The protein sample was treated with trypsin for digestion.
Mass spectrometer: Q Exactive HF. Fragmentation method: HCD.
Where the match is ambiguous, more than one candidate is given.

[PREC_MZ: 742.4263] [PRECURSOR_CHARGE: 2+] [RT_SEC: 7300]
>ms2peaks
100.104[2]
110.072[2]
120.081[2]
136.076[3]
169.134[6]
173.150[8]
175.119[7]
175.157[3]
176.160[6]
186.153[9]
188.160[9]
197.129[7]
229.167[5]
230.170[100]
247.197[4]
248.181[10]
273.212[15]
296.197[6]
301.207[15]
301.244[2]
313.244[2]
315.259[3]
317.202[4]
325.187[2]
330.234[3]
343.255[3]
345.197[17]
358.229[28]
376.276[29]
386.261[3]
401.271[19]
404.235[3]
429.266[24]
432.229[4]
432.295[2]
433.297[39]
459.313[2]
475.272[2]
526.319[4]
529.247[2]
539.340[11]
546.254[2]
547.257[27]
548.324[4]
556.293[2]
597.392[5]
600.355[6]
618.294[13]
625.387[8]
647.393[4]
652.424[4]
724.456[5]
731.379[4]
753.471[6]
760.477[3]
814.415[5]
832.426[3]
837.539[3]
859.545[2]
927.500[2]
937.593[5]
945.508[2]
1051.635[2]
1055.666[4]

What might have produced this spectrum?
{"[TMT6plex]-DSDAITLYK[TMT6plex]": "99%"}

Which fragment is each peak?
- 376.276: y1
- 539.340: y2
- 652.424: y3
- 753.471: y4
- 937.593: y6
- 345.197: b1
- 432.229: b2
- 547.257: b3
- 618.294: b4
- 731.379: b5
- 832.426: b6
- 945.508: b7
- 529.247: b3-H2O
- 814.415: b6-H2O
- 927.500: b7-H2O
- 317.202: a1
- 404.235: a2
- 136.076: immonium Y
- 230.170: cleaved tag

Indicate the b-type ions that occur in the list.
b1, b2, b3, b4, b5, b6 and b7.

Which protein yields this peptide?
Importin N-terminal domain-containing protein (EHUX00137_LOCUS46077, A0A6V2YVF8), residues 470 to 478 (shared; other genes: 1).